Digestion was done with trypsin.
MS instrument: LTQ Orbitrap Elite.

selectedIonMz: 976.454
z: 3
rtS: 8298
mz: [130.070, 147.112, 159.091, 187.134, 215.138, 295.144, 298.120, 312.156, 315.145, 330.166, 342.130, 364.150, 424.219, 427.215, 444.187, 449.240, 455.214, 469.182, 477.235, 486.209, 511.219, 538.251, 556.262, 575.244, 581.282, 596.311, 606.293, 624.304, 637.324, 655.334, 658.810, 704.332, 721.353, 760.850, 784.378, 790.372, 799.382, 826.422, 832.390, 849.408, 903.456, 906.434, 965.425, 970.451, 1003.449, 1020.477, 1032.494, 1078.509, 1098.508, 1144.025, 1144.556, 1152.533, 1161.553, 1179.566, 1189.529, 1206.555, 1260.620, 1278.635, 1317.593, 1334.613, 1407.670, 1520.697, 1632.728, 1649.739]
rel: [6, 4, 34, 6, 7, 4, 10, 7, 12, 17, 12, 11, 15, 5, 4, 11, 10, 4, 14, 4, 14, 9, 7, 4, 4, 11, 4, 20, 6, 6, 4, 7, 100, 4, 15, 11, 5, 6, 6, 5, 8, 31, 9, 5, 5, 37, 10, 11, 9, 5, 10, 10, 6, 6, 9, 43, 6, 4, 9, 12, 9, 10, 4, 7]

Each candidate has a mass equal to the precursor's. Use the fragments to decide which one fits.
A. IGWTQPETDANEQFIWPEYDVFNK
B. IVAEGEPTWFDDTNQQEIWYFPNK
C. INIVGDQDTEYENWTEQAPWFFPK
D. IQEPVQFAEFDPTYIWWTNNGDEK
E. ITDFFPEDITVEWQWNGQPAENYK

The answer is E. b and y ions matched in the spectrum: 1 for A, 2 for B, 1 for C, 2 for D and 21 for E.

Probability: 99%
Explained peaks: 721.353 b6 | 1206.555 y10 | 1020.477 y9 | 159.091 imm W | 906.434 y8 | 624.304 b5 | 330.166 b3 | 424.219 y3 | 511.219 int TDFF | 477.235 b4 | 1334.613 y11 | 342.130 int PED | 315.145 int WQ | 1078.509 b9 | 596.311 a5 | 449.240 a4 | 364.150 int TDF | 1520.697 y12 | 1152.533 y19^2+ | 455.214 int PEDI | 1407.670 b12 | 1189.529 y10-17 | 965.425 b8 | 1317.593 y11-17 | 215.138 b2 | 704.332 y6-17 | 1649.739 y13 | 556.262 int PEDIT | 312.156 b3-18 | 1161.553 b10-18 | 832.390 b7-18 | 655.334 int PEDITV | 1179.566 b10 | 1260.620 b11-18 | 849.408 y7 | 1144.025 y19-17^2+ | 1003.449 y9-17 | 970.451 p-18^3+ | 486.209 int QWNG | 1278.635 b11 | 444.187 int EWQ | 575.244 int PAENY | 658.810 y11-18^2+ | 606.293 b5-18 | 760.850 y12^2+ | 295.144 int FF | 147.112 y1